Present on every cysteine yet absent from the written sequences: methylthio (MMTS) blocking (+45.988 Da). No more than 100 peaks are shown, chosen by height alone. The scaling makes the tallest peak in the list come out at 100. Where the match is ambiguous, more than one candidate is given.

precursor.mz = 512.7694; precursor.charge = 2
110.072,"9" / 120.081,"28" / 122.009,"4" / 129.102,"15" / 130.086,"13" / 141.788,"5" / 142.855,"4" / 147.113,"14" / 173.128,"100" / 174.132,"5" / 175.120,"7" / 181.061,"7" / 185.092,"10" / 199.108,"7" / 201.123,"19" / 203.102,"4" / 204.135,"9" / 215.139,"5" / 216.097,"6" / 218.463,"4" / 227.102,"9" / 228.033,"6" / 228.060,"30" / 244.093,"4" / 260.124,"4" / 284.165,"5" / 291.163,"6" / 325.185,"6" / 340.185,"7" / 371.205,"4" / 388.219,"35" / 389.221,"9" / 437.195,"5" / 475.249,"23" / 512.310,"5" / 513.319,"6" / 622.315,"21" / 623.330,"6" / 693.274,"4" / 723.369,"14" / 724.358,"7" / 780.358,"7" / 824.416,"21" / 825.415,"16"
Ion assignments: 147.113: y1+; 204.135: y2+; 291.163: y3+; 388.219: y4+; 475.249: y5+; 622.315: y6+; 723.369: y7+; 824.416: y8+; 201.123: b2+; 129.102: y1-H2O+; 130.086: y1-NH3+; 284.165: b3-H2O+; 173.128: a2+; 185.092: int SP; 203.102: int TT; 215.139: int LT; 120.081: F immonium; 174.132: a2+ isotope; 389.221: y4+ isotope; 825.415: y8+ isotope
Likeliest peptide: SLTTFSPSGK
Certainty: almost certain
PTMs: none
Calculated monoisotopic mass: 1023.5237 Da
Intensity explained: 70%
Bond coverage: 8 of 9
Taxon: Homo sapiens
Measured neutral mass: 1023.524 Da
Specificity: one end was not made by the enzyme
Residues the ladder does not order: S1-L2

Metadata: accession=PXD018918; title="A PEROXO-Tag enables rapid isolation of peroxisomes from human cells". The biological source of the sample is Homo sapiens. Experimental condition: strain: HEK293T; material: whole-cell lysate; extract: none (whole-cell digest); pool: Control-PEROXO and HA-PEROXO cells combined, high pH fractionated. Enzymatic digestion was performed using trypsin. Instrument for these spectra: Q Exactive HF-X.